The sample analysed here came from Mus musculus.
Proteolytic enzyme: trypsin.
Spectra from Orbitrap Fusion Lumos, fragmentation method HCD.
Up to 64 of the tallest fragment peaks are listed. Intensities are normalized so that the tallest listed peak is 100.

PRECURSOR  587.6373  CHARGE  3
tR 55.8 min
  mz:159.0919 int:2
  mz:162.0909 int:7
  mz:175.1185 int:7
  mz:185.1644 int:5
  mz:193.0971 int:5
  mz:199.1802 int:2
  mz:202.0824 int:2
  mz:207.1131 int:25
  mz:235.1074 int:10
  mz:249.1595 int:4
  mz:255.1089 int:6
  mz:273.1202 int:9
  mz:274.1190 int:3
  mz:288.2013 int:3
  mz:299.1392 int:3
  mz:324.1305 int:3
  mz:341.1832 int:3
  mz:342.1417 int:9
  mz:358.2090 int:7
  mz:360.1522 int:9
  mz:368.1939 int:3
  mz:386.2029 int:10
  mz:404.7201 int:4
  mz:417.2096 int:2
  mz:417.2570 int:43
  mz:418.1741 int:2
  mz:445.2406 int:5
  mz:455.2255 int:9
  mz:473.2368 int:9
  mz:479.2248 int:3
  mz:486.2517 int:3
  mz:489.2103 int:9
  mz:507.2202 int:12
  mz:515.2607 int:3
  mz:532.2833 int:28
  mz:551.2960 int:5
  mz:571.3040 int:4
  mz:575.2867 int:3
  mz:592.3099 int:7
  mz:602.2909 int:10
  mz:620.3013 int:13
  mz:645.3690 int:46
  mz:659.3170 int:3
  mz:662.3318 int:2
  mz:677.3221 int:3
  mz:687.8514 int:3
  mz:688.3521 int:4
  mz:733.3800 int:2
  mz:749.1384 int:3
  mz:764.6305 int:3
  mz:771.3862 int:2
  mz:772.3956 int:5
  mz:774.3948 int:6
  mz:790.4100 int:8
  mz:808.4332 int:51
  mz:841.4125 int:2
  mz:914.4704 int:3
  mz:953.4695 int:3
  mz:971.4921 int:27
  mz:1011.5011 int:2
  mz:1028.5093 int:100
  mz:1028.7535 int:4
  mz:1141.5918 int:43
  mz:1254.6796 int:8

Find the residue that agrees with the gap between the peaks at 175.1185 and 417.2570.
Observed difference: 242.1385. Matching residue: lysine (K) with a diglycine remnant of ubiquitin. Residue mass: 242.1379.

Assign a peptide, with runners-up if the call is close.
FSGGSAIIGYYLDK[+114.0429]R
P(correct): 0.99

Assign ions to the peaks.
y1 (175.12) | y2 (417.26) | y3 (532.28) | y4 (645.37) | y5 (808.43) | y5(2+) (404.72) | y6 (971.49) | y6(2+) (486.25) | y7 (1028.51) | y8 (1141.59) | y8(2+) (571.30) | y9 (1254.68) | b2 (235.11) | b6 (507.22) | b7 (620.30) | b8 (733.38) | b9 (790.41) | b10 (953.47) | y3-NH3 (515.26) | y7-NH3 (1011.50) | b3-H2O (274.12) | b5-H2O (418.17) | b6-H2O (489.21) | b7-H2O (602.29) | b9-H2O (772.40) | a2 (207.11) | a6 (479.22) | a7 (592.31) | internal-SGG (202.08) | internal-GGSA (273.12)

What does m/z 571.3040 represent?
m/z 571.3040 = y8(2+); the last 8 residues (IGYYLDKR), charge 2+.